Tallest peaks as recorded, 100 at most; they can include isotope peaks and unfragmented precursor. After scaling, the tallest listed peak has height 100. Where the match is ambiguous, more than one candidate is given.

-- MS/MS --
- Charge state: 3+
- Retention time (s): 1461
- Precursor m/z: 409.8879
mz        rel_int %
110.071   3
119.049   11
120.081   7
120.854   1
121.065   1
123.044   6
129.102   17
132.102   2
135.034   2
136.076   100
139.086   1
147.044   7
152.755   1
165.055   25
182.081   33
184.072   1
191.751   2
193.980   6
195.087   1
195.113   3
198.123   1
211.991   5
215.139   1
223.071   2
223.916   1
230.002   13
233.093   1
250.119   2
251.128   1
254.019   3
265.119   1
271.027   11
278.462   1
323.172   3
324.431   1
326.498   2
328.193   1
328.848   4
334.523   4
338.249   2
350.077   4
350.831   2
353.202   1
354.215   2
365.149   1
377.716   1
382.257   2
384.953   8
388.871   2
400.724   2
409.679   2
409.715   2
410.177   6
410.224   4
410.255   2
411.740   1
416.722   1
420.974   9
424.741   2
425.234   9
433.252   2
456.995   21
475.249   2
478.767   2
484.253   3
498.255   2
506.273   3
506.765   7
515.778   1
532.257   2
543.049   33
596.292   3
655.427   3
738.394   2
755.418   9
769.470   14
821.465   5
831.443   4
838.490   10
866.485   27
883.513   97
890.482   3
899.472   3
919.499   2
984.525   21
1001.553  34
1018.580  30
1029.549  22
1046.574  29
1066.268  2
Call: KKRLENNYY, 99%
Monoisotopic mass: 1226.6408 Da; Precursor error: +0.9 ppm; Intensity explained: 49%; Bonds covered: 5 of 8; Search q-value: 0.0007; Observed mass: 1226.642 Da; Order taken from the database: R3-E5
Assigned peaks:
immonium Y 136.076
b7 883.513
y1 182.081
a8 1018.580
b8 1046.574
b7-NH3 866.485
b8-NH3 1029.549
b2^2 129.102
b6 769.470
b5 655.427
b7-H2O^2 433.252

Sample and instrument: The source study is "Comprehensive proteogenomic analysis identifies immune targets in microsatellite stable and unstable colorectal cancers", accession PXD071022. Sample: Homo sapiens. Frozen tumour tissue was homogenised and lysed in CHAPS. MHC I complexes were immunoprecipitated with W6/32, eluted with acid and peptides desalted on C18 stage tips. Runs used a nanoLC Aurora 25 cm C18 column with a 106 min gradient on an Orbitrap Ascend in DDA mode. Conditions of this sample: material: primary tumor tissue (colon); clinical group: colorectal adenocarcinoma; extract: HLA class I peptides (W6/32 immunoprecipitation). There was no protease digestion in this experiment. Tandem mass spectra were obtained on Orbitrap Ascend.